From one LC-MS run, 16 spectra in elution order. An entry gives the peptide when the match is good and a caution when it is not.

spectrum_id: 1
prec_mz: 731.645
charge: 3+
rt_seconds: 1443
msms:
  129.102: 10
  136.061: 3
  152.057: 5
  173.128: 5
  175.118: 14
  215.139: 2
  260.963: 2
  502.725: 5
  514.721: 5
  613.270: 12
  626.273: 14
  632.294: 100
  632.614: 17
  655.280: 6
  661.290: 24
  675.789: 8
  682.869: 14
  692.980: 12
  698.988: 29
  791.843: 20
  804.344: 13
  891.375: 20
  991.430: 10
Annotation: 175.118 is y1; 632.294 is y6; 804.344 is y8; 891.375 is y9; 514.721 is y10^2; 791.843 is y16-H3PO4^2; 991.430 is y21-H3PO4^2; 173.128 is a2; 698.988 is parent-H3PO4^3
Assignment: ISGPGTGKGS[Phospho]QDHSGDPTSGDR
Certainty: 0.75
Other possibilities: IS[Phospho]GPGTGKGSQDHSGDPTSGDR, 0.10
Too few site-determining ions to place the modification firmly.

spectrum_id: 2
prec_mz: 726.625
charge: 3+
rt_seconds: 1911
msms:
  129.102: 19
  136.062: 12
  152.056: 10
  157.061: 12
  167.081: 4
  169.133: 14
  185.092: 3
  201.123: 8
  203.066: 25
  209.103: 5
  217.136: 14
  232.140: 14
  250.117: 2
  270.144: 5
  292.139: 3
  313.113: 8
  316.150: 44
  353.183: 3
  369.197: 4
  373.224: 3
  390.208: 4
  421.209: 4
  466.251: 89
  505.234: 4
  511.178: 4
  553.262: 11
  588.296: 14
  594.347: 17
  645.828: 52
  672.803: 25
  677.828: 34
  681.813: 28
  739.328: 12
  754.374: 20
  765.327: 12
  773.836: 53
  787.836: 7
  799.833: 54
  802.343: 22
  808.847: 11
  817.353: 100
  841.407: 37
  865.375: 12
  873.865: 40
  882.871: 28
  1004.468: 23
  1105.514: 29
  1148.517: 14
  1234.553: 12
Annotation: 232.140 is y2; 369.197 is y3; 466.251 is y4; 594.347 is y5; 754.374 is y6; 841.407 is y7; 421.209 is y7^2; 1004.468 is y8; 1105.514 is y9; 553.262 is y9^2; 1234.553 is y10; 681.813 is y11^2; 739.328 is y12^2; 203.066 is b2; 316.150 is b3; 672.803 is y11-H2O^2; 773.836 is y13-H3PO4^2; 817.353 is y14-H3PO4^2; 882.871 is y15-H3PO4^2; 292.139 is internal PHG
Assignment: SDIMSS[Phospho]DQETYSC[Carbamidomethyl]KPHGR
Certainty: 0.95
Other possibilities: nothing close

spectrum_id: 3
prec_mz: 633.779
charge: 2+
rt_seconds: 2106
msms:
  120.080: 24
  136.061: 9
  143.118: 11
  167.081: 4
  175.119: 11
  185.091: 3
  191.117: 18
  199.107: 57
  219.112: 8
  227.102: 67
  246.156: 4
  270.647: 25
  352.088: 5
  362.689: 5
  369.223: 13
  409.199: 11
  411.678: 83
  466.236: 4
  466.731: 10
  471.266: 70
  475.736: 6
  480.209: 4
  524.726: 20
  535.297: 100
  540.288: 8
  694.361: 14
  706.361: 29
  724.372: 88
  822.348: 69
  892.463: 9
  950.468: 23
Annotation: 175.119 is y1; 246.156 is y2; 471.266 is y5; 822.348 is y8; 411.678 is y8^2; 524.726 is y10^2; 219.112 is b2; 540.288 is y6-H3PO4; 270.647 is y6-H3PO4^2; 724.372 is y8-H3PO4; 362.689 is y8-H3PO4^2; 950.468 is y10-H3PO4; 475.736 is y10-H3PO4^2; 191.117 is a2; 167.081 is internal PS-H2O; 185.091 is internal PS; 199.107 is internal PE-CO; 227.102 is internal PE; 352.088 is internal PSS[Phospho]; 120.080 is Imm-F
Assignment: FAPEPSS[Phospho]PGAAR
Certainty: 0.90
Other possibilities: nothing close

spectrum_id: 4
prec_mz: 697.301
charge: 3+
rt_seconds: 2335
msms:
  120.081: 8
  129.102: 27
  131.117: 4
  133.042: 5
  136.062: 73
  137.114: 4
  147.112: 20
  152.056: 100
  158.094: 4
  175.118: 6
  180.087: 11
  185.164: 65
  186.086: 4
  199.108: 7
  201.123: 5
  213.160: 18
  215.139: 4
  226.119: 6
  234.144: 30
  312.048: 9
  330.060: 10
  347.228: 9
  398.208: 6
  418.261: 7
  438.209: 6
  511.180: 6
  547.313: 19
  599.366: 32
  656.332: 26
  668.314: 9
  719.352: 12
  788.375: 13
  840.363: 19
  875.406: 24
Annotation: 147.112 is y1; 234.144 is y2; 347.228 is y3; 418.261 is y4; 547.313 is y5; 719.352 is y7; 213.160 is b2; 129.102 is y1-H2O; 201.123 is y4-NH3^2; 788.375 is y8-H3PO4; 875.406 is y9-H3PO4; 438.209 is y9-H3PO4^2; 185.164 is a2; 120.081 is Imm-F; 133.042 is Imm-C(cam)
Assignment: VLSSHTGFC[Carbamidomethyl]QSS[Phospho]GDEALSK
Certainty: 0.80
Other possibilities: VLSSHTGFC[Carbamidomethyl]QS[Phospho]SGDEALSK, 0.15
Too few site-determining ions to place the modification firmly.

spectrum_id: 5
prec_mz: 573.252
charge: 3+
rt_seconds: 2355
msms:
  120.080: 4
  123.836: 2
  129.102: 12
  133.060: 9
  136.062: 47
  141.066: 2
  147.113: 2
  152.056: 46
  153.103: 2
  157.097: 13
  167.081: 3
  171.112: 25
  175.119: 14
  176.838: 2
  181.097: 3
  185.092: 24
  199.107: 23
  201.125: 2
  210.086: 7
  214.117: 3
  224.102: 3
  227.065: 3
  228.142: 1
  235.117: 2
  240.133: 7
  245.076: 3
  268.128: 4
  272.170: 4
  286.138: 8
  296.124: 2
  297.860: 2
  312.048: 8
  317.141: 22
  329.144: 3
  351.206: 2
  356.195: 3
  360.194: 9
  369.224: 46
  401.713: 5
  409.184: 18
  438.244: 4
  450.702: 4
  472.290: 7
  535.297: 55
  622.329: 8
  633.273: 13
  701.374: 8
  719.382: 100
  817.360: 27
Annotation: none
Assignment: unassigned

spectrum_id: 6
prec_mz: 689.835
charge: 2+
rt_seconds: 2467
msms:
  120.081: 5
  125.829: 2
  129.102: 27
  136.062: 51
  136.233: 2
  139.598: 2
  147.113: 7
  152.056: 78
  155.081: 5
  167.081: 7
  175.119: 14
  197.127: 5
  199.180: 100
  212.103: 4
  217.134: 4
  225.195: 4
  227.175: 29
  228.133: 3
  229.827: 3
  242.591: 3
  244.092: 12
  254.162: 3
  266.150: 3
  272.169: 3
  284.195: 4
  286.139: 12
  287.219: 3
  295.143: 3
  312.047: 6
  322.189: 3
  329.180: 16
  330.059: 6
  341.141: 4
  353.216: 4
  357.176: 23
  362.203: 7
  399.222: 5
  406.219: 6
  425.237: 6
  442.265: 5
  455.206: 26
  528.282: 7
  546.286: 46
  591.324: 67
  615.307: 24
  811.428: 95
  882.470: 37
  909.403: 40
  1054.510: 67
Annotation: 147.113 is y1; 362.203 is y3; 546.286 is y5; 909.403 is y8; 455.206 is y8^2; 227.175 is b2; 284.195 is b3; 399.222 is b4; 129.102 is y1-H2O; 615.307 is y6-H3PO4; 811.428 is y8-H3PO4; 406.219 is y8-H3PO4^2; 882.470 is y9-H3PO4; 1054.510 is y11-H3PO4; 199.180 is a2; 197.127 is internal PV; 244.092 is internal GDA; 286.139 is internal LGD; 341.141 is internal GDAP; 357.176 is internal LGDA
Assignment: LLGDAPVS[Phospho]PSSQK
Certainty: 0.99
Other possibilities: nothing close

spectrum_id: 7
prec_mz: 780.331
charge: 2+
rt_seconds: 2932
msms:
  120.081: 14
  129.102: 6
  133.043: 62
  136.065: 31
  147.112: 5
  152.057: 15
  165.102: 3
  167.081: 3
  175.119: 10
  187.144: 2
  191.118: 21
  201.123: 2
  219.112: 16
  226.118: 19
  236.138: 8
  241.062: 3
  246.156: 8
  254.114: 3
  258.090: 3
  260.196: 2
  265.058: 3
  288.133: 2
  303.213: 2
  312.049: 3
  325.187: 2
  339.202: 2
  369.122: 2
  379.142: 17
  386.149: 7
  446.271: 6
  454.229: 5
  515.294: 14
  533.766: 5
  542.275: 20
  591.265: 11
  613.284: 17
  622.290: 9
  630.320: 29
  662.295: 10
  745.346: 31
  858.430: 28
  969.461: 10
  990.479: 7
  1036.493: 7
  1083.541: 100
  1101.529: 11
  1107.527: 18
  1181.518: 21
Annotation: 175.119 is y1; 246.156 is y2; 446.271 is y4; 1181.518 is y10; 591.265 is y10^2; 219.112 is b2; 379.142 is b3; 515.294 is y5-H3PO4; 630.320 is y6-H3PO4; 745.346 is y7-H3PO4; 858.430 is y8-H3PO4; 1083.541 is y10-H3PO4; 542.275 is y10-H3PO4^2; 622.290 is y11-H3PO4^2; 191.118 is a2; 201.123 is internal TV; 226.118 is internal PQ; 258.090 is internal C[Carbamidomethyl]P; 339.202 is internal PQL; 386.149 is internal C[Carbamidomethyl]PQ; 454.229 is internal PQLD; 120.081 is Imm-F; 133.043 is Imm-C(cam)
Assignment: AFC[Carbamidomethyl]PQLDDS[Phospho]TVAR
Certainty: 0.98
Other possibilities: nothing close

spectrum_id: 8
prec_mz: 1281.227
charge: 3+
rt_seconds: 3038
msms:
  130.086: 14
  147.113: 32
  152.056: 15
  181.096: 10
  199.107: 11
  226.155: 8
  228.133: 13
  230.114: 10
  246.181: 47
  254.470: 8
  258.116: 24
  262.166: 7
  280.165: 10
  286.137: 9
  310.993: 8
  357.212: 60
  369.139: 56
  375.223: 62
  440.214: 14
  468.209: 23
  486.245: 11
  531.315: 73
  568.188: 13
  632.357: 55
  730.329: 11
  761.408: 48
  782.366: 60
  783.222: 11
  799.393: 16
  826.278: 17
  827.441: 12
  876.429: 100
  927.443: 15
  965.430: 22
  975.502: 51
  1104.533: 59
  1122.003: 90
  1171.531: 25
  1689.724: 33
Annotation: 147.113 is y1; 246.181 is y2; 375.223 is y3; 531.315 is y5; 632.357 is y6; 761.408 is y7; 876.429 is y8; 975.502 is y9; 1104.533 is y10; 799.393 is b8; 927.443 is b9; 130.086 is y1-NH3; 357.212 is y3-H2O; 1689.724 is y15-H3PO4; 369.139 is b4-NH3; 468.209 is b5-NH3; 782.366 is b8-NH3; 181.096 is internal TP-H2O; 199.107 is internal TP; 228.133 is internal NI; 230.114 is internal TQ; 286.137 is internal GVE
Assignment: QGEAVSNIQENTQTPTVQEES[Phospho]EEEEVDETGVEVK
Certainty: 0.55
Other possibilities: QGEAVSNIQENTQT[Phospho]PTVQEESEEEEVDETGVEVK, 0.25; QGEAVSNIQENTQTPT[Phospho]VQEESEEEEVDETGVEVK, 0.05
Too few site-determining ions to place the modification firmly.

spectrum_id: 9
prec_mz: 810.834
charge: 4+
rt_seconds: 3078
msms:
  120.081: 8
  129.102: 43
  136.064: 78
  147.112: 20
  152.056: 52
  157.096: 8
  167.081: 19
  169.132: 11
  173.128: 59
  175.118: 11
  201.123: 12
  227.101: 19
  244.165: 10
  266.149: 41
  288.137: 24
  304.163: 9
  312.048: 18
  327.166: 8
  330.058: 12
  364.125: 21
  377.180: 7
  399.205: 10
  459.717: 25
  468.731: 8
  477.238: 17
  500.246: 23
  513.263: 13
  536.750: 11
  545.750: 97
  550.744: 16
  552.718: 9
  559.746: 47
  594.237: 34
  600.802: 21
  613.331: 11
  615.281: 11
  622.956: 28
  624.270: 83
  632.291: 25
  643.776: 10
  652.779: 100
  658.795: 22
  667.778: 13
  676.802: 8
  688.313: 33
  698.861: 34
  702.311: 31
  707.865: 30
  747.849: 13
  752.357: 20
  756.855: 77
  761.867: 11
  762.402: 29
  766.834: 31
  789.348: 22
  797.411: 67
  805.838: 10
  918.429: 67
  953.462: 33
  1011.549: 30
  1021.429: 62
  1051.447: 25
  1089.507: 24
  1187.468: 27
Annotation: 147.112 is y1; 399.205 is y3; 500.246 is y4; 613.331 is y5; 797.411 is y7; 1051.447 is y9; 805.838 is y14^2; 201.123 is b2; 615.281 is b6; 702.311 is b7; 789.348 is b8; 129.102 is y1-H2O; 953.462 is y9-H3PO4; 477.238 is y9-H3PO4^2; 658.795 is y12-H3PO4^2; 756.855 is y14-H3PO4^2; 1021.429 is b10-H3PO4; 559.746 is b11-H3PO4^2; 624.270 is b12-H3PO4^2; 652.779 is b13-H3PO4^2; 766.834 is b15-H3PO4^2; 173.128 is a2; 157.096 is internal GV; 227.101 is internal PE; 364.125 is internal PVS[Phospho]
Assignment: SLGYHGSSYS[Phospho]PEGVEPVS[Phospho]PVS[Phospho]SPSLTHDK
Certainty: 0.95
Other possibilities: nothing close

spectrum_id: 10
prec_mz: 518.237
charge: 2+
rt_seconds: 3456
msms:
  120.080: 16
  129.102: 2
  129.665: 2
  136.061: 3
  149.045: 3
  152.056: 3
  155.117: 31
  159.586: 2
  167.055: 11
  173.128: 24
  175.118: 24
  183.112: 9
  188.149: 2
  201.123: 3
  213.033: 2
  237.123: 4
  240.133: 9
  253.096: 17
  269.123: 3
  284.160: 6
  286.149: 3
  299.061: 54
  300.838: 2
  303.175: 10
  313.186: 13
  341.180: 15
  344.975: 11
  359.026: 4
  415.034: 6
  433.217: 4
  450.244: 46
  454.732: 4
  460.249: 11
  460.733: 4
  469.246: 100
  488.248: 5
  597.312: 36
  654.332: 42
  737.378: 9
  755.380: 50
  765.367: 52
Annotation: 175.118 is y1; 303.175 is y2; 450.244 is y3; 597.312 is y4; 654.332 is y5; 755.380 is y6; 286.149 is y2-NH3; 433.217 is y3-NH3; 183.112 is b2-H3PO4; 284.160 is b3-H3PO4; 341.180 is b4-H3PO4; 488.248 is b5-H3PO4; 253.096 is a2; 469.246 is parent-H3PO4^2; 120.080 is Imm-F
Assignment: S[Phospho]ITGFFQR
Certainty: 0.99
Other possibilities: nothing close

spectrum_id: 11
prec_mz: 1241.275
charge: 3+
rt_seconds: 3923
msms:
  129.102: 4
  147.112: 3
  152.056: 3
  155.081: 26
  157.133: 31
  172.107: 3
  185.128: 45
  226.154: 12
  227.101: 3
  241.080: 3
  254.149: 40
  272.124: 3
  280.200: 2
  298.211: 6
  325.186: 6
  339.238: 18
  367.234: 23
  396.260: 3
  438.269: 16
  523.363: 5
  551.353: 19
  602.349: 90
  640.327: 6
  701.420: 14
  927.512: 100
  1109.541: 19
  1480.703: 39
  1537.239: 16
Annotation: 147.112 is y1; 602.349 is y6; 701.420 is y7; 927.512 is y9; 185.128 is b2; 298.211 is b3; 551.353 is b6; 129.102 is y1-H2O; 1480.703 is y27-H3PO4^2; 1537.239 is y28-H3PO4^2; 280.200 is b3-H2O; 157.133 is a2; 155.081 is internal PG; 227.101 is internal PE; 254.149 is internal PGV; 272.124 is internal PSS; 367.234 is internal LPGV
Assignment: AILPGVLGSETLSNEVFQES[Phospho]EEEKQPEVPSSLAK
Certainty: 0.20
Other possibilities: AILPGVLGSETLS[Phospho]NEVFQESEEEKQPEVPSSLAK, 0.15; AILPGVLGS[Phospho]ETLSNEVFQESEEEKQPEVPSSLAK, 0.15; AILPGVLGSET[Phospho]LSNEVFQESEEEKQPEVPSSLAK, 0.05
Too few site-determining ions to place the modification firmly.

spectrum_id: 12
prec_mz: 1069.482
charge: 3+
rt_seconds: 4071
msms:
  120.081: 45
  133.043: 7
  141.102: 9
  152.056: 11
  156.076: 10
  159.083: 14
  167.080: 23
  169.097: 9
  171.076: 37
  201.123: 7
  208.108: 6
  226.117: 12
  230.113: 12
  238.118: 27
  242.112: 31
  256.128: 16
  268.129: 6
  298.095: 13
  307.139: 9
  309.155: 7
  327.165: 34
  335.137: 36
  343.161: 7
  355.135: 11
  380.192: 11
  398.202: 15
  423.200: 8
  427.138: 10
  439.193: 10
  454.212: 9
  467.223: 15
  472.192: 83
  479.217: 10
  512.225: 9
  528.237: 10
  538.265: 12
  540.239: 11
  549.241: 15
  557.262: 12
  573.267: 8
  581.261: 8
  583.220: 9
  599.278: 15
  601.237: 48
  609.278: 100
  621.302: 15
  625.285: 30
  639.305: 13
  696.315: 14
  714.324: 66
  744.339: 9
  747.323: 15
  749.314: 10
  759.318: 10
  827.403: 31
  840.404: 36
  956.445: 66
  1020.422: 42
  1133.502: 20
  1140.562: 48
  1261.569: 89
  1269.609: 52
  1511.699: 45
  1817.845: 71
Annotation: 335.137 is y3; 472.192 is y4; 601.237 is y5; 714.324 is y6; 827.403 is y7; 956.445 is y8; 1140.562 is y10; 1269.609 is y11; 1511.699 is y15; 840.404 is y17^2; 583.220 is y5-H2O; 696.315 is y6-H2O; 171.076 is b2-H3PO4; 242.112 is b3-H3PO4; 639.305 is b8-H3PO4; 141.102 is internal AP-CO; 169.097 is internal AP; 226.117 is internal PAG; 230.113 is internal SAA; 238.118 is internal APS-H2O; 256.128 is internal APS; 298.095 is internal HC[Carbamidomethyl]; 327.165 is internal APSA; 343.161 is internal ASSP; 380.192 is internal LEH; 398.202 is internal PSAAA; 427.138 is internal EHC[Carbamidomethyl]; 133.043 is Imm-C(cam)
Assignment: S[Phospho]TAPSAAASASASAAASSPAGGGAEALELLEHC[Carbamidomethyl]GV
Certainty: 0.50
Other possibilities: ST[Phospho]APSAAASASASAAASSPAGGGAEALELLEHC[Carbamidomethyl]GV, 0.10; STAPS[Phospho]AAASASASAAASSPAGGGAEALELLEHC[Carbamidomethyl]GV, 0.10; STAPSAAASAS[Phospho]ASAAASSPAGGGAEALELLEHC[Carbamidomethyl]GV, 0.05
Too few site-determining ions to place the modification firmly.

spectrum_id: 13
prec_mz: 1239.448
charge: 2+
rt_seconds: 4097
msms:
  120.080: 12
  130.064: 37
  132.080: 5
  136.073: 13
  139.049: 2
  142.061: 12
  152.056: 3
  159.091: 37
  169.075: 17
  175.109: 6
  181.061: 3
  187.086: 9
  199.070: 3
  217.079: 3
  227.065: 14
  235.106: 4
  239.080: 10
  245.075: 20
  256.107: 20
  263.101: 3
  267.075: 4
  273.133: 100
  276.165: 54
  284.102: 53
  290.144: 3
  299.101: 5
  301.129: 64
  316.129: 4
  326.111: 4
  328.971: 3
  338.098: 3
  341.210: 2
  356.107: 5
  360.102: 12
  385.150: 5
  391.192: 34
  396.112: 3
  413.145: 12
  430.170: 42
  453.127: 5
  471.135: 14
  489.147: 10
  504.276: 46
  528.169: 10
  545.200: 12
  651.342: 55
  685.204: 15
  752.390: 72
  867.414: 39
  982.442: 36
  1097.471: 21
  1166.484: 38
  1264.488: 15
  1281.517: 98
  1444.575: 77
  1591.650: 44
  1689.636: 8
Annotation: 276.165 is y2; 391.192 is y3; 504.276 is y4; 651.342 is y5; 752.390 is y6; 867.414 is y7; 982.442 is y8; 1097.471 is y9; 1689.636 is y13; 301.129 is b2; 430.170 is b3; 545.200 is b4; 1166.484 is y10-H3PO4; 1281.517 is y11-H3PO4; 1444.575 is y12-H3PO4; 1591.650 is y13-H3PO4; 284.102 is b2-NH3; 413.145 is b3-NH3; 528.169 is b4-NH3; 273.133 is a2; 199.070 is internal DT-H2O; 217.079 is internal DT; 227.065 is internal ED-H2O; 235.106 is internal DF-CO; 245.075 is internal ED; 263.101 is internal DF; 316.129 is internal WE; 360.102 is internal DED; 489.147 is internal EDED; 120.080 is Imm-F; 136.073 is Imm-Y; 159.091 is Imm-W
Assignment: NWEDEDFYDS[Phospho]DDDTFLDRT
Certainty: 0.98
Other possibilities: nothing close

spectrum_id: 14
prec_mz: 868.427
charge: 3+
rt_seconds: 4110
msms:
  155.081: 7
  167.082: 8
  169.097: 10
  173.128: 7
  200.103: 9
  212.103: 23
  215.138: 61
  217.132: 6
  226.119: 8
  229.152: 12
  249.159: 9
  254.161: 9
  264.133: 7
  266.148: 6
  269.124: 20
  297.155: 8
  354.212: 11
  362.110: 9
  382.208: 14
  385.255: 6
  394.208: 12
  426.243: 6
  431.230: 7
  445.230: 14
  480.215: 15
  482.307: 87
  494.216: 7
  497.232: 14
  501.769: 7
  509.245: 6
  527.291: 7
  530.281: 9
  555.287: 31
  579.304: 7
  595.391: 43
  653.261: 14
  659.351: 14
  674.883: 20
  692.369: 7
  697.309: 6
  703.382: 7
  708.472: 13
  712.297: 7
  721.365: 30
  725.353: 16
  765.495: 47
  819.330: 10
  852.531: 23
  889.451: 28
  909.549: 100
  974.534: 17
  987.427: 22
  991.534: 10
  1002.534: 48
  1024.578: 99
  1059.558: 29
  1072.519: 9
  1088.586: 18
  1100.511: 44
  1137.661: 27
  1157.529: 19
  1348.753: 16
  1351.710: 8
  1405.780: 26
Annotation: none
Assignment: none found

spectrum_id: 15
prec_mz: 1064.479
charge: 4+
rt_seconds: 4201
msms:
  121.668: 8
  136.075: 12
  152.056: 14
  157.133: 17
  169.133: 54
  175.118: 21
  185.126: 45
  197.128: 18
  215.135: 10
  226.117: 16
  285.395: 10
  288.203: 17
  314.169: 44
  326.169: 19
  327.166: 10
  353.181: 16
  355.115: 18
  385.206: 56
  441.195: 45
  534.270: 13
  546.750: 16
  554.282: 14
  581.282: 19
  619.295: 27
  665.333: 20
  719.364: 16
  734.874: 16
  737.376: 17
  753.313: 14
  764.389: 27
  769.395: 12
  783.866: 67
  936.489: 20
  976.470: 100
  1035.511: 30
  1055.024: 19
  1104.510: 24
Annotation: 175.118 is y1; 288.203 is y2; 764.389 is y6; 976.470 is y8; 783.866 is y13^2; 185.126 is b2; 314.169 is b3; 385.206 is b4; 737.376 is b8; 734.874 is y13-H3PO4^2; 1035.511 is y19-H3PO4^2; 719.364 is b8-H2O; 157.133 is a2; 169.133 is internal PV-CO; 197.128 is internal PV; 226.117 is internal PQ; 326.169 is internal PVE; 327.166 is internal PQT; 353.181 is internal APSP; 441.195 is internal PVED; 554.282 is internal PVEDL
Assignment: LAEAPSPAPTPS[Phospho]PT[Phospho]PVEDLGPQTSTSPGRLS[Phospho]PDFAEELR
Certainty: 0.20
Other possibilities: LAEAPSPAPT[Phospho]PS[Phospho]PTPVEDLGPQTSTSPGRLS[Phospho]PDFAEELR, 0.15; LAEAPS[Phospho]PAPTPS[Phospho]PTPVEDLGPQTSTSPGRLS[Phospho]PDFAEELR, 0.15; LAEAPSPAPT[Phospho]PSPT[Phospho]PVEDLGPQTSTSPGRLS[Phospho]PDFAEELR, 0.05
Too few site-determining ions to place the modification firmly.

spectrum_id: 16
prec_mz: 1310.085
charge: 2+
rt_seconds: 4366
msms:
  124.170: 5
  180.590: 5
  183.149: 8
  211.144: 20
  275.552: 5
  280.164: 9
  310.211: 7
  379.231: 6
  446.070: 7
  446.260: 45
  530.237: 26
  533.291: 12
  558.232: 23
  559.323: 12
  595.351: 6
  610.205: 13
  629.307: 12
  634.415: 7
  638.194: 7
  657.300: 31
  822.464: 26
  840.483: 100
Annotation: 446.260 is y4; 533.291 is y5; 840.483 is y8; 446.070 is b3; 822.464 is y8-H2O; 558.232 is b5-H3PO4; 638.194 is b5-H2O; 657.300 is b6-H3PO4; 183.149 is internal PL-CO; 211.144 is internal PL; 310.211 is internal PLV
Assignment: T[Phospho]PS[Phospho]PLVLEGTIEQSS[Phospho]PPLSPTTK
Certainty: 0.70
Other possibilities: T[Phospho]PS[Phospho]PLVLEGTIEQS[Phospho]SPPLSPTTK, 0.10
Too few site-determining ions to place the modification firmly.

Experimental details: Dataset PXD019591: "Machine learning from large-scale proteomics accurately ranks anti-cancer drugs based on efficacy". Organism: Homo sapiens. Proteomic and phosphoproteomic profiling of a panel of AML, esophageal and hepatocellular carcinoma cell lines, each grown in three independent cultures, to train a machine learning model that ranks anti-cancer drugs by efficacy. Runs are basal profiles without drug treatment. Sample details: material: cancer cell line. Digestion of the proteins employed trypsin. For these measurements the instrument was Q Exactive Plus.